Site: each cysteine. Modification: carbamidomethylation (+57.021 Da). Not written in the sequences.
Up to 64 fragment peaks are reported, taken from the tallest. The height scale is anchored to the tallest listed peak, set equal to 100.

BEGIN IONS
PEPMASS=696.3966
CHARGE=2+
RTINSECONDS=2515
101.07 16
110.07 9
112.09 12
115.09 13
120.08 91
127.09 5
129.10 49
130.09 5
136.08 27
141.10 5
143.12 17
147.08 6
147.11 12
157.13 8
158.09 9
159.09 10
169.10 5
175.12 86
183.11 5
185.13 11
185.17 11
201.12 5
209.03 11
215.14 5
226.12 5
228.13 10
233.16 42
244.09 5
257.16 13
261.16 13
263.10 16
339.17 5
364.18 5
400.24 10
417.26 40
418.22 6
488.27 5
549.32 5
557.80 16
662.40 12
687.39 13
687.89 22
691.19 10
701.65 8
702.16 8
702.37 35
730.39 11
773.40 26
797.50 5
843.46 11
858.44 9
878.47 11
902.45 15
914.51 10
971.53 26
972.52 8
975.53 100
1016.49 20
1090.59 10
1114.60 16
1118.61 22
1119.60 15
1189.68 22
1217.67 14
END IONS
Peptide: FIRPSELAGFVR
Estimated confidence: 99%
Modifications: none | Calculated monoisotopic mass: 1390.7721 Da | Precursor error: +4.7 ppm | Explained intensity: 60% | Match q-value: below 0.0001
Matched peaks: imm(R-NH3) at 112.09; imm(F) at 120.08; internal-LA-CO at 157.13; y1-NH3 at 158.09; y1 at 175.12; internal-LA at 185.13; a2 at 233.16; y2-NH3 at 257.16; b2 at 261.16; b3-NH3 at 400.24; b3 at 417.26; y9++ at 488.27; y5 at 549.32; y10-NH3++ at 557.80; y6 at 662.40; precursor-H2O++ at 687.39; precursor-NH3++ at 687.89; b6 at 730.39; b7 at 843.46; y8 at 878.47; b8 at 914.51; b9 at 971.53; y9 at 975.53; y10-NH3 at 1114.60; b10 at 1118.61; a11 at 1189.68; b11 at 1217.67

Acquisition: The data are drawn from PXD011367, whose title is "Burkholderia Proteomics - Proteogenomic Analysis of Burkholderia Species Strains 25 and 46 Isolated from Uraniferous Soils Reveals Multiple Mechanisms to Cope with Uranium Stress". The biological material was derived from Burkholderia sp. H5.7(2011). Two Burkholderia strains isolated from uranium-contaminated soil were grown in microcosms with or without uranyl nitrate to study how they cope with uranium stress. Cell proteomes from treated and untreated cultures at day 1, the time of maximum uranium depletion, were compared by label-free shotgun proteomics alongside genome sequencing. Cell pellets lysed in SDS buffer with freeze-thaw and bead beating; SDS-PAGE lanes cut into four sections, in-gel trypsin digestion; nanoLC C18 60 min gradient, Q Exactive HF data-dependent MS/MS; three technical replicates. Conditions of this sample: strain: SRS-46; genome: SAMN08567954; material: cells; treatment: uranyl nitrate; dose: 1000 µM uranium; time: 1 day; medium: 4 M medium with 0.04% yeast extract. Enzyme used for proteolysis: trypsin.